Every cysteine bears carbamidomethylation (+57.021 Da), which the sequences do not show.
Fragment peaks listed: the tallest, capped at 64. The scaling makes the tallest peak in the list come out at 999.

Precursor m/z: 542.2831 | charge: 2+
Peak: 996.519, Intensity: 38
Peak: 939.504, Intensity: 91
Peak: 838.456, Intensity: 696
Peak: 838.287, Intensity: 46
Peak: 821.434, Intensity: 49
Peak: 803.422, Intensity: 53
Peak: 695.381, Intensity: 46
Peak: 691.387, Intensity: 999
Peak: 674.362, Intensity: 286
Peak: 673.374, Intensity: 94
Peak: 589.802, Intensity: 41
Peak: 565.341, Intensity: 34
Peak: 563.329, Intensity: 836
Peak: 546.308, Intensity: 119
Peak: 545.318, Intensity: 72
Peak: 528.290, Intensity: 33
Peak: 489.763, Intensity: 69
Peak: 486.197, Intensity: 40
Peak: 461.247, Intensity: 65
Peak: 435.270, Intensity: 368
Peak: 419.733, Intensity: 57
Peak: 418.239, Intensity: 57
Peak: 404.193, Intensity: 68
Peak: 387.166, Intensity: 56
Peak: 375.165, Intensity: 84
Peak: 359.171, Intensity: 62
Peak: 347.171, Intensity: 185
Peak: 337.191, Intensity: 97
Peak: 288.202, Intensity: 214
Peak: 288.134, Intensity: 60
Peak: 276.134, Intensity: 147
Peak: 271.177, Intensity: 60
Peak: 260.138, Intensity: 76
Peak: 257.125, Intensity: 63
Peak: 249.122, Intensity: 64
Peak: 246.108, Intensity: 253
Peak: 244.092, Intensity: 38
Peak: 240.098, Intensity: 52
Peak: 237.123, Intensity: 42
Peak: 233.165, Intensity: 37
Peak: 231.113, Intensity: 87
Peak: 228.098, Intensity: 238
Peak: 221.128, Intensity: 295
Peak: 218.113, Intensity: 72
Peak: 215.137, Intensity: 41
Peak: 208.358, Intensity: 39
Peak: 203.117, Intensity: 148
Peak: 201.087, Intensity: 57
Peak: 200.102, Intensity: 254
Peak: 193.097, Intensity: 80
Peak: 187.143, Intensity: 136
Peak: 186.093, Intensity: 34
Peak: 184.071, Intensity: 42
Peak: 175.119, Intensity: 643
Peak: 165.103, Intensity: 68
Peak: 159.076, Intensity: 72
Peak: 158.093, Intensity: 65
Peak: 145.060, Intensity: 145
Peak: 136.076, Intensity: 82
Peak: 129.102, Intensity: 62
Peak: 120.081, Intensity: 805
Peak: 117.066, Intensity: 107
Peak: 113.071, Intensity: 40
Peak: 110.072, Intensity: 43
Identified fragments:
m/z 175.12: y1
m/z 288.20: y2
m/z 435.27: y3
m/z 563.33: y4
m/z 691.39: y5
m/z 838.46: y6
m/z 419.73: y6^2+
m/z 939.50: y7
m/z 996.52: y8
m/z 145.06: b2
m/z 246.11: b3
m/z 158.09: y1-NH3
m/z 271.18: y2-NH3
m/z 418.24: y3-NH3
m/z 545.32: y4-H2O
m/z 546.31: y4-NH3
m/z 674.36: y5-NH3
m/z 821.43: y6-NH3
m/z 461.25: y7-H2O^2+
m/z 489.76: y8-H2O^2+
m/z 228.10: b3-H2O
m/z 375.17: b4-H2O
m/z 117.07: a2
m/z 218.11: a3
m/z 159.08: int. GT
m/z 221.13: int. TF-CO
m/z 231.11: int. TF-H2O
m/z 249.12: int. TF
m/z 257.13: int. QQ
m/z 276.13: int. FQ
m/z 404.19: int. FQQ
m/z 120.08: immonium F
Putative peptide: SGTFQQFIR
Chance of being right: 99%
Calculated monoisotopic mass: 1082.5509 Da
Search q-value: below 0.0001
Order not shown by the fragments: none

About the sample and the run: For digestion, trypsin was used. Mass spectrometer: Q Exactive. Fragmentation method: HCD.